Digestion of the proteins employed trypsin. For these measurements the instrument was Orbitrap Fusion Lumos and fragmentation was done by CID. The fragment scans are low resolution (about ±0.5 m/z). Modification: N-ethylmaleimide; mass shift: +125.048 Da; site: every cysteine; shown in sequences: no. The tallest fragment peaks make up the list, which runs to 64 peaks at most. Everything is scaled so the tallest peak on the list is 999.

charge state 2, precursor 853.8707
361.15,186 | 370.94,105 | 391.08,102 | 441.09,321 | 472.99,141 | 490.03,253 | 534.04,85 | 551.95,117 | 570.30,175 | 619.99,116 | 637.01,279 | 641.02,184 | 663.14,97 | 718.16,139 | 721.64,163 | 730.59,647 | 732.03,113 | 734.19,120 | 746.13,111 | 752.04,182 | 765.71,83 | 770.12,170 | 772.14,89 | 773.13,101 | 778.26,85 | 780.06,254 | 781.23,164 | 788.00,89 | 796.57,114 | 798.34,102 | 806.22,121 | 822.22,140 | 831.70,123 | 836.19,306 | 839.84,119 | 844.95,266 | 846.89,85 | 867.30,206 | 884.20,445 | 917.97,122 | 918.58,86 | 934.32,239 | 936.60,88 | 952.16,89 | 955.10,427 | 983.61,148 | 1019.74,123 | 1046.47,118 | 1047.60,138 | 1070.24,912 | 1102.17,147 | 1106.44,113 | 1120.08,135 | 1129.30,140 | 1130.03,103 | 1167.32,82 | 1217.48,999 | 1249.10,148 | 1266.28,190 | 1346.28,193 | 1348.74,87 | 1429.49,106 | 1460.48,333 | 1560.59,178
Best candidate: FVNEFDANEAEYMK [99%]
PTMs: none; Molecular formula: C76H107N17O26S; Calculated mass: 1705.7294 Da; Precursor mass error: -1.5 ppm; Bonds covered: 12 of 13; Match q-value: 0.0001; Observed mass: 1705.727 Da
Annotation: 1217.48 (y10), 1070.24 (y9), 730.59 (y12^2+), 884.20 (y7), 955.10 (y8), 1460.48 (y12), 441.09 (y3), 637.01 (b5), 844.95 (precursor-H2O^2+), 490.03 (b4), 1346.28 (y11), 1266.28 (b11), 361.15 (b3), 641.02 (y5), 752.04 (b6), 1560.59 (b13), 570.30 (y4), 770.12 (y6), 472.99 (b4-NH3), 806.22 (b7-NH3), 734.19 (b6-H2O), 619.99 (b5-NH3), 1429.49 (b12)